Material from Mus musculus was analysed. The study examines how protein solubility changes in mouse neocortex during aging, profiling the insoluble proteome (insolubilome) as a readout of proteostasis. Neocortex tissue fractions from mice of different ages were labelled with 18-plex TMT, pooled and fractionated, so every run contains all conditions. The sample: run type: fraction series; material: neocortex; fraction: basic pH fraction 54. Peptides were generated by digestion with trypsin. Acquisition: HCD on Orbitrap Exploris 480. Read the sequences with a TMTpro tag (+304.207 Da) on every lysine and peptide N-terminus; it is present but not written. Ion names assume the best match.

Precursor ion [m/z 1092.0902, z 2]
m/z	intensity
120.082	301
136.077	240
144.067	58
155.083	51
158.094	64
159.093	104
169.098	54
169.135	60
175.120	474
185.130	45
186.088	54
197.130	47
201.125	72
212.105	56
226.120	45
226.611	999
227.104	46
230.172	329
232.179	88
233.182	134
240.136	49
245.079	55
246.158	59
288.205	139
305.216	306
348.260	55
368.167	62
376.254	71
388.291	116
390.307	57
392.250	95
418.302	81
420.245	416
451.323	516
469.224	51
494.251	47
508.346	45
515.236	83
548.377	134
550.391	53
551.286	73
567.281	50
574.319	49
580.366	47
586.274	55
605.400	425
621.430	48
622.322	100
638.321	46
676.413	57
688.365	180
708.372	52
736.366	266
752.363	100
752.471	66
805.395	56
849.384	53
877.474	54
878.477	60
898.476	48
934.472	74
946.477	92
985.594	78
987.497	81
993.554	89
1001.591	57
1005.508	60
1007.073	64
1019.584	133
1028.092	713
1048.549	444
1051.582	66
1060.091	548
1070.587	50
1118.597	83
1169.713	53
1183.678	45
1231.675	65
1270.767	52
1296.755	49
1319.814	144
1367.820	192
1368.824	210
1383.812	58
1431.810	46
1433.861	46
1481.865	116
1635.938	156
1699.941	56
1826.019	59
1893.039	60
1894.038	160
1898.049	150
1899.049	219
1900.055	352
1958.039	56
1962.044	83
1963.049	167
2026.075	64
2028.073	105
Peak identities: 175.12 -> y1 +R, 288.21 -> y2 +L, 420.25 -> b1 +D, 551.29 -> b2 +M, 622.32 -> b3 +A, 736.37 -> b4 +N, 934.47 -> b6 +PT, 1005.51 -> b7 +A, 1118.60 -> b8 +L, 1231.68 -> b9 +L, 1431.81 -> b11 +LS, 158.09 -> y1-NH3, 1001.59 -> y9-CH4SO, 1048.55 -> y9-NH3, 1383.81 -> y13-CH4SO, 1699.94 -> y16-CH4SO, 987.50 -> b7-H2O, 392.25 -> a1, 708.37 -> a4, 1060.09 -> precursor-CH4SO++, 305.22 -> tag ion
Top candidate: DMANPTALLLSAVM(+15.99)M(+15.99)LR
Est. probability: 0.99
Modified residues: oxidation on M14 and oxidation on M15 | Chemical formula: C87[13C]7H164N22[15N]2O28S3 | Calculated mass: 2182.1485 Da | Precursor mass error: +8.0 ppm | Intensity explained: 27% | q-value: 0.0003 | Protein match: Isocitrate dehydrogenase [NAD] subunit alpha, mitochondrial (Idh3a, Q9D6R2) | Residues: 300-316 | Taxon: Mus musculus | Order not fixed by the main ion series: P5-T6, L10-S11, A12-M15